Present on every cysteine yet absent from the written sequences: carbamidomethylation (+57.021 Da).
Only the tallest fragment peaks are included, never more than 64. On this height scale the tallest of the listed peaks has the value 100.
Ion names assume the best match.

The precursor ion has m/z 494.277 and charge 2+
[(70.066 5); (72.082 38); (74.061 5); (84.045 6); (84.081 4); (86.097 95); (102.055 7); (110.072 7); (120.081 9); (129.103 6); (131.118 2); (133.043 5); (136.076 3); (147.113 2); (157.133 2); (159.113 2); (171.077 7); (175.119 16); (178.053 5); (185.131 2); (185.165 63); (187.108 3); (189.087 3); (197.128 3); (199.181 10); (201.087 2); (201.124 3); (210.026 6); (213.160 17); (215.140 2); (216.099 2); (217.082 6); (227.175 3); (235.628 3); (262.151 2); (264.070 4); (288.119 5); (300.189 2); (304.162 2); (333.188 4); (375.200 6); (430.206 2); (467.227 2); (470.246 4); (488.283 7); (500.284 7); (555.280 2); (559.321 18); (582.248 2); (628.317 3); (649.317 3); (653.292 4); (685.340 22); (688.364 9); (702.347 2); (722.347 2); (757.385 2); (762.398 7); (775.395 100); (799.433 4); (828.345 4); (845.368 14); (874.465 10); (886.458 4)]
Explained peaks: Imm-V (72.08); Imm-E-H2O (84.05); Imm-L/I (86.10); Imm-E (102.06); internal VS-CO (159.11); y1 (175.12); a2 (185.17); internal VS (187.11); internal SE-CO (189.09); internal EA (201.09); b2 (213.16); internal SE (217.08); internal SEA (288.12); b3 (300.19); y2 (304.16); y3 (375.20); y4 (488.28); y5 (559.32); y6 (688.36); y7-H2O (757.39); y7 (775.40); y8 (874.47)
Candidates, best first:
- LVSEALAER (prob. 99%)
PTMs: none
Molecular formula: C42H74N12O15
Bond coverage: 8 of 8
Neutral mass: 986.539 Da
Order not shown by the fragments: none

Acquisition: Sample: Enterobacter cloacae. Sample details: strain: ATCC 23355; material: cell lysate; extract: streptavidin enrichment of click-labelled proteins. The digestion used trypsin. Instrument = Q Exactive Plus. These are deconvoluted peaks, so an ion of higher charge, the precursor included, can appear at its 1+ m/z.